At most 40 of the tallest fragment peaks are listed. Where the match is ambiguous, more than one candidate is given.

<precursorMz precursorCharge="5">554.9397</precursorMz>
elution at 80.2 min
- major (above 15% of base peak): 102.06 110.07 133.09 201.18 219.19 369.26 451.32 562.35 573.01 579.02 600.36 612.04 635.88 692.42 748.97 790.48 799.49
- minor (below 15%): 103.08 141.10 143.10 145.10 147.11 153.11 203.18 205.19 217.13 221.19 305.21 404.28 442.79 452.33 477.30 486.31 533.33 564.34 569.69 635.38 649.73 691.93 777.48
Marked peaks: y1 (451.32) | b1++ (369.26) | b2++ (442.79) | b3++ (486.31) | b5++ (600.36) | b6++ (635.88) | b7++ (692.42) | b8++ (748.97) | b9++ (799.49) | b10+++ (579.02) | b11+++ (612.04) | b12+++ (649.73) | y2-H2O (562.35) | b3-H2O++ (477.30) | b9-H2O++ (790.48) | Imm-E (102.06) | Imm-H (110.07) | whole tag (305.21)
Best match: (itraq8)-K(itraq8)FSLDALITHVLPFEK(itraq8)
Est. probability: 0.99
Competing matches: none close
Modified residues: an iTRAQ 8-plex tag on the N-terminus, an iTRAQ 8-plex tag on K1 and an iTRAQ 8-plex tag on K16 | Elemental formula: C110[13C]21H212N29[15N]3O32 | Calculated mass: 2769.6561 Da | Mass error: +2.2 ppm | Share of listed intensity explained: 66% | Bond coverage: 12 of 15 | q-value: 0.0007 | Order taken from the database: L4-D5, P13-E15

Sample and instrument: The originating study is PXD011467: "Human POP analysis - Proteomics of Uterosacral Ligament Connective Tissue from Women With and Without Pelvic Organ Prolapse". Organism: Homo sapiens. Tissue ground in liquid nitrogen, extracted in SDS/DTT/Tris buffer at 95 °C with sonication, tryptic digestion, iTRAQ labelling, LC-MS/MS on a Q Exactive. Sample details: material: uterosacral ligament connective tissue. The digestion used trypsin. For these measurements the instrument was Q Exactive.